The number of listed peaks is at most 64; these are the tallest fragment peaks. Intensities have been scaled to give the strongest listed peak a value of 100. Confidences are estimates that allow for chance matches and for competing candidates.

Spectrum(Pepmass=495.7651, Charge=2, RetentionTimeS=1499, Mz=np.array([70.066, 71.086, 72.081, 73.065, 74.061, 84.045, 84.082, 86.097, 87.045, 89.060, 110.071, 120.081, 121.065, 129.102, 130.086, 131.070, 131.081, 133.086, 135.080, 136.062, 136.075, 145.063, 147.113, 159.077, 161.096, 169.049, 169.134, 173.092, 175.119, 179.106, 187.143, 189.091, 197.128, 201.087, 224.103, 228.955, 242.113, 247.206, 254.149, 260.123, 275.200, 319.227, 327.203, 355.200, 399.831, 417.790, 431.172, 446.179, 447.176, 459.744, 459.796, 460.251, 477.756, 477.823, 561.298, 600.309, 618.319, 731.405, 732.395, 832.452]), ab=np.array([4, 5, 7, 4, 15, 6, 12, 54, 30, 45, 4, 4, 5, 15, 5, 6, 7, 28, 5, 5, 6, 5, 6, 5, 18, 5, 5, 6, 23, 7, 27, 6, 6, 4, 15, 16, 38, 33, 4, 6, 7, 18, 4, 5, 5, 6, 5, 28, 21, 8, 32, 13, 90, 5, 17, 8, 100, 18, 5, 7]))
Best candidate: GTTIGTGLDR
Assignment confidence: confident, 99%
Formula: C40H71N13O16
Matched intensity: 35%
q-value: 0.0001
Protein match: Nucleolar protein 12 (NOP12, Q08208)
Residues: 375-384
Residues the ladder does not order: G1-T2, G7-D9
Fragment ions: 74.061 imm(T), 86.097 imm(L/I), 131.081 a2+, 159.077 b2+, 175.119 y1+, 242.113 b3-H2O+, 260.123 b3+, 355.200 b4-H2O+, 460.251 y4+, 561.298 y5+, 600.309 y6-H2O+, 618.319 y6+, 731.405 y7+, 832.452 y8+

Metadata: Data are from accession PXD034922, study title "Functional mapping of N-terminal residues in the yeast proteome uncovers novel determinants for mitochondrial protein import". The sample derives from Saccharomyces cerevisiae. Sample conditions: strain: BY4741; material: cells; genotype: ARD1-protein A tagged; treatment: bait Ard1p (NatA); extract: IgG affinity purification of translating ribosomes (sel-TRAP). The peptides result from digestion with trypsin. These are HCD spectra acquired on Q Exactive.